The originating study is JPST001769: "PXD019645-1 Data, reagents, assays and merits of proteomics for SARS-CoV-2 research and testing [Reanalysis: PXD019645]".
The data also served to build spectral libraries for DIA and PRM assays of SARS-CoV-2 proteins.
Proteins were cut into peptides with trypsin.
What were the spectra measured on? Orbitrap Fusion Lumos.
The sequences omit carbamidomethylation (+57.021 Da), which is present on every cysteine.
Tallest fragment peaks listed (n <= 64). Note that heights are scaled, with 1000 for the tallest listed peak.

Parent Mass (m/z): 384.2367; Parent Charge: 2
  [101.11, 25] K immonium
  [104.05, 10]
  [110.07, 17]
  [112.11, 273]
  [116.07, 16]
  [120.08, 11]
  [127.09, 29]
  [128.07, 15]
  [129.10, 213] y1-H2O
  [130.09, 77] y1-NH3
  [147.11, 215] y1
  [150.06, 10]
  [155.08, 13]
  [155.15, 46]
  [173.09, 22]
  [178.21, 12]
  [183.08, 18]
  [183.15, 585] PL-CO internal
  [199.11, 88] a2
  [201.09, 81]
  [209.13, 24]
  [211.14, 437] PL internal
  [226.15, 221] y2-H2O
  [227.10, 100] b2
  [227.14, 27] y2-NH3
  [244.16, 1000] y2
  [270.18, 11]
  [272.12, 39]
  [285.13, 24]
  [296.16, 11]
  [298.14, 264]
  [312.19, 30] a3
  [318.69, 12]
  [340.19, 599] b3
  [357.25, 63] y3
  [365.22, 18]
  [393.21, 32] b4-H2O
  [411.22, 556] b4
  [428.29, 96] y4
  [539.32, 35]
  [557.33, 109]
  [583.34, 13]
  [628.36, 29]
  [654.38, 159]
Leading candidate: EPLALPK
How sure: 0.90
Monoisotopic mass: 766.4589 Da
Precursor mass error: -0.1 ppm
Intensity explained: 77%
Backbone bonds with an ion: 5 of 6
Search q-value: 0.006
Order taken from the database: E1-P2